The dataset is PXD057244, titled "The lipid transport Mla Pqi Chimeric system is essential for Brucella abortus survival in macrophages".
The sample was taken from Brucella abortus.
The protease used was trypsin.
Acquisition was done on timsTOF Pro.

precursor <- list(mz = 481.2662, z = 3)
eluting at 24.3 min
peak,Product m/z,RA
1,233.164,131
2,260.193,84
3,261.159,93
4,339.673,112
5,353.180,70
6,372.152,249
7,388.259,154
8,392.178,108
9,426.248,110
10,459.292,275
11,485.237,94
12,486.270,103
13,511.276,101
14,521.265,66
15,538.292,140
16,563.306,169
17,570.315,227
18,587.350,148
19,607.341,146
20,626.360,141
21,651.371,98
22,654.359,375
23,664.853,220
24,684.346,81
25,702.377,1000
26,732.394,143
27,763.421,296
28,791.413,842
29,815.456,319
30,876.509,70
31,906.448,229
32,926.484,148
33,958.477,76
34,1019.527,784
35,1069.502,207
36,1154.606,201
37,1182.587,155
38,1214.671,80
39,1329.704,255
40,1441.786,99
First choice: LDTRPAHLDYLK - 0.99
PTMs: none; Elemental formula: C65H104N18O19; Monoisotopic mass: 1440.7725 Da; Bond coverage: 8 of 11; Protein's organism: Brucella abortus; Order not fixed by the main ion series: T3-R4, P5-A6, L11-K12
Identified fragments:
m/z 791.413: b7
m/z 1019.527: b9
m/z 654.359: b6
m/z 763.421: a7
m/z 664.853: y11²⁺
m/z 1182.587: b10
m/z 607.341: y10²⁺
m/z 626.360: a6
m/z 538.292: y4
m/z 426.248: int TRPA
m/z 486.270: b4
m/z 1441.786: p
m/z 651.371: y5
m/z 260.193: y2
m/z 521.265: y4-NH3
Probably mixed in: FLDQAGIAK (2+, m/z 481.77): b2 261.159, y4 388.259, y5 459.292, y6 587.350, y7 702.377